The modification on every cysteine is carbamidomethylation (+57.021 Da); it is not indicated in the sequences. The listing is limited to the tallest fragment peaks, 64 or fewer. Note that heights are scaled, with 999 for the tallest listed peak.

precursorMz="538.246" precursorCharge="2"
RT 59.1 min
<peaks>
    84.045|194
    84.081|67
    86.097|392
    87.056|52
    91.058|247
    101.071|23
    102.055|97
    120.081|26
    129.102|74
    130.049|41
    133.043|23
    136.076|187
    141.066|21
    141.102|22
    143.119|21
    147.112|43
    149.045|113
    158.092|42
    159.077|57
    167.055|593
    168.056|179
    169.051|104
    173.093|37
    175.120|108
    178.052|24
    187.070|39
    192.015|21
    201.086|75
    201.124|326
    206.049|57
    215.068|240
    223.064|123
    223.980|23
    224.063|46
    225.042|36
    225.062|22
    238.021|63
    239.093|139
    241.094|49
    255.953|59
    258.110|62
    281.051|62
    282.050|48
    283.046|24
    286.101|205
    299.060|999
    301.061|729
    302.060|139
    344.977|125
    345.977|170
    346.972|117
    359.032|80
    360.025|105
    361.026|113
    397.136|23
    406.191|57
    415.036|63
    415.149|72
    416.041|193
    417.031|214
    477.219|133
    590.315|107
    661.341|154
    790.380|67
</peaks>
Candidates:
1. (fo)-DAAEALACAR, 80%
Precursor neutral mass: 1074.477 Da
Fragment annotation:
y1: 175.120
y3: 406.191
y4: 477.219
y5: 590.315
y6: 661.341
y7: 790.380
b2: 215.068
b3: 286.101
b4: 415.149
y1-NH3: 158.092
b4-H2O: 397.136
a2: 187.070
a3: 258.110
imm. E-H2O: 84.045
imm. L/I: 86.097
imm. E: 102.055
imm. C(cam): 133.043

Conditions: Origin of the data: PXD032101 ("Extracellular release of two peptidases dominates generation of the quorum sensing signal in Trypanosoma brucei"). Source organism: Trypanosoma brucei. Experimental condition: material: culture supernatant (released proteins); medium: Creek's Minimal Medium without serum; time: stumpy form; extract: acetone-precipitated protein, in-gel trypsin digest. Protease for the digest: trypsin. Measurements were performed with Q Exactive as the instrument.